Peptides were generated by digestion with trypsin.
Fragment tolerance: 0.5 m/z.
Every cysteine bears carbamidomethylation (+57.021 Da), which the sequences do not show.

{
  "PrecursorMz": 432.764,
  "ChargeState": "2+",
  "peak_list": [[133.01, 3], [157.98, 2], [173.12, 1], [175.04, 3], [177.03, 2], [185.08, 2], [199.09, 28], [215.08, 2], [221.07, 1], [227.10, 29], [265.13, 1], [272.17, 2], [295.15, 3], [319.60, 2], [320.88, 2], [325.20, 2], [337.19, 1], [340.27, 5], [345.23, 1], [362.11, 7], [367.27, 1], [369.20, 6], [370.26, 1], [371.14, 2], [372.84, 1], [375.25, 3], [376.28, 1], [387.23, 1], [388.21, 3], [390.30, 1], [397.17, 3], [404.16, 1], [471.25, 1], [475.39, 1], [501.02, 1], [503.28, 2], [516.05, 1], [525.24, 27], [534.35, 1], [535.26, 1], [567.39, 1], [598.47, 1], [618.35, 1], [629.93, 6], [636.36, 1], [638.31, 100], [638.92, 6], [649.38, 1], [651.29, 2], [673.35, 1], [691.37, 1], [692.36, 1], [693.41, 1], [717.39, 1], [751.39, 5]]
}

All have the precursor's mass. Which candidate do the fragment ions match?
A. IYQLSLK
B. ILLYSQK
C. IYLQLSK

Option B: ILLYSQK.

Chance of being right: 90%
Labelled peaks: y3+ 362.11; y4+ 525.24; y5+ 638.31; y5++ 319.60; y6+ 751.39; b2+ 227.10; b3+ 340.27; a2+ 199.09